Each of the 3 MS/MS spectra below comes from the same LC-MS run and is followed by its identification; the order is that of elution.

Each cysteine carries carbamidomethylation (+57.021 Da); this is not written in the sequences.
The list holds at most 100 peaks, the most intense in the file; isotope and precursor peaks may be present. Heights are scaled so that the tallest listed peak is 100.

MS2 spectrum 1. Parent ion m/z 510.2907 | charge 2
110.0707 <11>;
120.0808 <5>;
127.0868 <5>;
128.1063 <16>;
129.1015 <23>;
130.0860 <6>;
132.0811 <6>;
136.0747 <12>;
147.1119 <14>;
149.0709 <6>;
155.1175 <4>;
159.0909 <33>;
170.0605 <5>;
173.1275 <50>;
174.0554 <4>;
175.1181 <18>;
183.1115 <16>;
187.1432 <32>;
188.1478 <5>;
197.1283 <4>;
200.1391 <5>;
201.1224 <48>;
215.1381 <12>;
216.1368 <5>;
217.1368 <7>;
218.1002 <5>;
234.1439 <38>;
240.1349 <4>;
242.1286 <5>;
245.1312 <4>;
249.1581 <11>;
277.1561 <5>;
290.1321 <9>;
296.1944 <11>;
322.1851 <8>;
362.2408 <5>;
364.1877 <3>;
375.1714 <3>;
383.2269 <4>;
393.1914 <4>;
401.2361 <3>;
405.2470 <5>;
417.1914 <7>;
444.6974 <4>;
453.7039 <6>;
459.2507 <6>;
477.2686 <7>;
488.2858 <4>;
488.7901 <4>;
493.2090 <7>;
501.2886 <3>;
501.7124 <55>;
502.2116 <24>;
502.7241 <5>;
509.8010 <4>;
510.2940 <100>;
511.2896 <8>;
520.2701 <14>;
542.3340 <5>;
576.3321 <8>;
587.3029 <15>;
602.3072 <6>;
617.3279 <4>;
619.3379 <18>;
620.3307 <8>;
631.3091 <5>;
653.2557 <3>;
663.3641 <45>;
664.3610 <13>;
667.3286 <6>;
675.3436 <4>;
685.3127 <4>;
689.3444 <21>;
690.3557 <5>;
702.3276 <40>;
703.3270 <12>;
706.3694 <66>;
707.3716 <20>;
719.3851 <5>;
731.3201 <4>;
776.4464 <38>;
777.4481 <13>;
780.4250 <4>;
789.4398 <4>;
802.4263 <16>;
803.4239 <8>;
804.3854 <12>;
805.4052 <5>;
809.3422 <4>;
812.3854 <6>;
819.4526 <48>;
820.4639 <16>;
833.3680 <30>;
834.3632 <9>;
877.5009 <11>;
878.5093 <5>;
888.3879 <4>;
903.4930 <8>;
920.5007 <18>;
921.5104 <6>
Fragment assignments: 129.10 -> y1-H2O, 130.09 -> y1-NH3, 147.11 -> y1, 173.13 -> a2, 183.11 -> b2-H2O, 201.12 -> b2, 234.14 -> y2, 296.19 -> b3-H2O, 383.23 -> b4-H2O, 401.24 -> b4, 405.25 -> y3, 520.27 -> y4, 602.31 -> y5-NH3, 619.34 -> y5, 689.34 -> y6-NH3, 706.37 -> y6, 707.37 -> y6 isotope, 802.43 -> y7-NH3, 803.42 -> y7-NH3 isotope, 819.45 -> y7, 920.50 -> y8, 921.51 -> y8 isotope
Matches:
1. VTISVDK(+43.01)SK	0.90
Chemical formula: C43H78N12O16
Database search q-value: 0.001

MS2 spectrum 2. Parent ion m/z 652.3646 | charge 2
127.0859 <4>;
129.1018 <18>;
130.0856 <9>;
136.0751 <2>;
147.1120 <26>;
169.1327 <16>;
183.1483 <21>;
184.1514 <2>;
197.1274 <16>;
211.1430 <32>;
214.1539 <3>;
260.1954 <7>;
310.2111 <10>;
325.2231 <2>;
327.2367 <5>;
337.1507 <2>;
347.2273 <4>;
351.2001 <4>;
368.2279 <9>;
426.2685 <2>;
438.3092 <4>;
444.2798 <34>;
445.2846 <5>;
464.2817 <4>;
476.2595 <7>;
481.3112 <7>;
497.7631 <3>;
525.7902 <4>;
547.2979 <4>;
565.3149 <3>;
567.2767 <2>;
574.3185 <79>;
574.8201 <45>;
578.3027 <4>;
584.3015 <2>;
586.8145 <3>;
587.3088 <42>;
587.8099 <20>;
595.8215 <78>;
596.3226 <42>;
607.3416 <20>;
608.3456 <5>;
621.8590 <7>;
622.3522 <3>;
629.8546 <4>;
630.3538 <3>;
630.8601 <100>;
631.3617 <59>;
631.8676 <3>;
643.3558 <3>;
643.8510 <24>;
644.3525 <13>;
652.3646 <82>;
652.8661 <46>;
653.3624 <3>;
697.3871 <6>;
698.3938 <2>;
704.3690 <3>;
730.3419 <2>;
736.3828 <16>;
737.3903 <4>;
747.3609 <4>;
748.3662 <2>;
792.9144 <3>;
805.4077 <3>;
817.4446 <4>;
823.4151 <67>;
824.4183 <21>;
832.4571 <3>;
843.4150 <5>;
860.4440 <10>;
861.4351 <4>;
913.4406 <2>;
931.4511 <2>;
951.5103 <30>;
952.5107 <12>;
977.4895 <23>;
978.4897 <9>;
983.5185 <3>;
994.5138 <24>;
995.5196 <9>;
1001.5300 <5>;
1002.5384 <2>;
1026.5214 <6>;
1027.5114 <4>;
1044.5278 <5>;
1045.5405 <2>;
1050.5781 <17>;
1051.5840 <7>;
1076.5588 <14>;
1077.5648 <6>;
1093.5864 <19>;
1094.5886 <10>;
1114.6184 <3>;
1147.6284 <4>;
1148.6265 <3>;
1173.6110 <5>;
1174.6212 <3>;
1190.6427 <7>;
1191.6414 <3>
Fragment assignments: 129.10 -> y1-H2O, 130.09 -> y1-NH3, 136.08 -> Y immonium, 147.11 -> y1, 169.13 -> int. PV-CO, 183.15 -> a2, 184.15 -> a2 isotope, 197.13 -> int. PV, 211.14 -> b2, 260.20 -> y2, 310.21 -> b3, 347.23 -> y3, 368.23 -> int. PVK(+43.01), 426.27 -> y4-H2O, 444.28 -> y4, 445.28 -> y4 isotope, 464.28 -> b4-NH3, 481.31 -> b4, 497.76 -> y8 2+, 547.30 -> y9 2+, 584.30 -> int. PVK(+43.01)SE, 586.81 -> y10-H2O 2+, 587.31 -> y10-NH3 2+, 587.81 -> y10-NH3 2+ isotope, 595.82 -> y10 2+, 596.32 -> y10 2+ isotope, 607.34 -> y5, 608.35 -> y5 isotope, 643.36 -> parent-H2O 2+, 643.85 -> parent-NH3 2+, 644.35 -> parent-NH3 2+ isotope, 652.36 -> parent 2+, 652.87 -> parent 2+ isotope, 653.36 -> parent 2+ 2nd isotope, 697.39 -> b6, 698.39 -> b6 isotope, 736.38 -> y6, 737.39 -> y6 isotope, 747.36 -> int. PVK(+43.01)SEY, 748.37 -> int. PVK(+43.01)SEY isotope, 805.41 -> y7-H2O, 823.42 -> y7, 824.42 -> y7 isotope, 832.46 -> a7, 843.42 -> b7-NH3, 860.44 -> b7, 977.49 -> y8-NH3, 978.49 -> y8-NH3 isotope, 994.51 -> y8, 995.52 -> y8 isotope, 1026.52 -> b9-H2O, 1027.51 -> b9-NH3, 1044.53 -> b9, 1045.54 -> b9 isotope, 1076.56 -> y9-NH3, 1077.56 -> y9-NH3 isotope, 1093.59 -> y9, 1094.59 -> y9 isotope, 1173.61 -> y10-NH3, 1174.62 -> y10-NH3 isotope, 1190.64 -> y10, 1191.64 -> y10 isotope
Matches:
1. LPVK(+43.01)SEYPSIK	0.85
2. another sequence or form	0.15
Chemical formula: C60H98N14O18
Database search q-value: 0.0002

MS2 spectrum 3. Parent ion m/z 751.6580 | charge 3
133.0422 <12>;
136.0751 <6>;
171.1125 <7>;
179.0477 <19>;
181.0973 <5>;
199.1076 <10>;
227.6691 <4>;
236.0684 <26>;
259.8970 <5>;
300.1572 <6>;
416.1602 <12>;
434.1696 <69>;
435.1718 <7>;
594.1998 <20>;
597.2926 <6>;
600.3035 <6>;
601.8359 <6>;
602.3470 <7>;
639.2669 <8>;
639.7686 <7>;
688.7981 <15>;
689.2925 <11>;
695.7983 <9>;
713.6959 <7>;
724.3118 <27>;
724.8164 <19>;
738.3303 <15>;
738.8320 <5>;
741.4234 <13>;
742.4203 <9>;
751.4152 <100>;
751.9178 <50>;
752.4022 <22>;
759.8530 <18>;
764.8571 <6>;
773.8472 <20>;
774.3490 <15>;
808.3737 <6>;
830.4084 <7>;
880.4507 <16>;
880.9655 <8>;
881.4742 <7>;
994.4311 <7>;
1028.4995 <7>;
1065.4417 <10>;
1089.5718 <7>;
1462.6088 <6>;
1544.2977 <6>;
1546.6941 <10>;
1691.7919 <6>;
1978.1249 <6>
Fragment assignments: 133.04 -> C(cam) immonium, 171.11 -> int. LG, 179.05 -> y1, 181.10 -> int. PT-H2O, 199.11 -> int. PT, 236.07 -> y2, 416.16 -> y4-H2O, 434.17 -> y4, 435.17 -> y4 isotope, 594.20 -> y5, 639.27 -> b13 2+, 639.77 -> b13 2+ isotope, 695.80 -> b14 2+, 724.31 -> b15 2+, 724.82 -> b15 2+ isotope, 764.86 -> b16-H2O 2+, 773.85 -> b16 2+, 774.35 -> b16 2+ isotope, 830.41 -> b17 2+, 1065.44 -> b11, 1546.69 -> b16
Matches:
1. APDAGGCLHADPDLGVLCPTGC	0.90
Chemical formula: C92H145N27O33S3
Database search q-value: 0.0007

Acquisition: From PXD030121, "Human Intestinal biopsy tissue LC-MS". The sample was sourced from Homo sapiens. Biopsy ground in liquid nitrogen, TCA/acetone precipitation, urea solubilisation, reduction/alkylation, trypsin digestion; EASY-nLC 1200 nanoflow LC, Orbitrap Exploris 480, label-free. The sample: material: colon biopsy tissue; clinical group: severe ulcerative colitis; treatment: none (no infliximab history). Protease: trypsin. Instrument: Orbitrap Exploris 480, HCD.